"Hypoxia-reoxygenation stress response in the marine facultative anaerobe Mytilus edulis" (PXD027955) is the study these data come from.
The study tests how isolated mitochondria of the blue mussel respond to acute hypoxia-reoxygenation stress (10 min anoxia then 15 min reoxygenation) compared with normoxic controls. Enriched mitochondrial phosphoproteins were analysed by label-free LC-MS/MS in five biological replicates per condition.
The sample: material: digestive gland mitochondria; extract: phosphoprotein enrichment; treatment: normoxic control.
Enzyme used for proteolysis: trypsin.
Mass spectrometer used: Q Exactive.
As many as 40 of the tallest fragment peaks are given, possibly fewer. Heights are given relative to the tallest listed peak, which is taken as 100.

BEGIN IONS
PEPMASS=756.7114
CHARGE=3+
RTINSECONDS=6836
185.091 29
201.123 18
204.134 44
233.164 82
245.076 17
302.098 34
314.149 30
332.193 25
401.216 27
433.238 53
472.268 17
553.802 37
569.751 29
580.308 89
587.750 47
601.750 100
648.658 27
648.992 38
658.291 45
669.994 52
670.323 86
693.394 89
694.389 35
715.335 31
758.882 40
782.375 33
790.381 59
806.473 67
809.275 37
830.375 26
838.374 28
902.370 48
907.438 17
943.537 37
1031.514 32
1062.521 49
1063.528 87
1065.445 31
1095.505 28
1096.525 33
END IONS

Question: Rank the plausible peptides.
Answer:
* FIPPSFPNM[Oxidation]DYHLIFTQGK - very strong

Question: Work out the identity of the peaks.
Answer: y2 = 204.134, a2 = 233.164, y3 = 332.193, y4 = 433.238, y8^2+ = 472.268, y9^2+ = 553.802, y5 = 580.308, y17^3+ = 669.994, y17^3+ 13C = 670.323, y6 = 693.394, y13^2+ = 790.381, y7 = 806.473, y15^2+ = 907.438, y8 = 943.537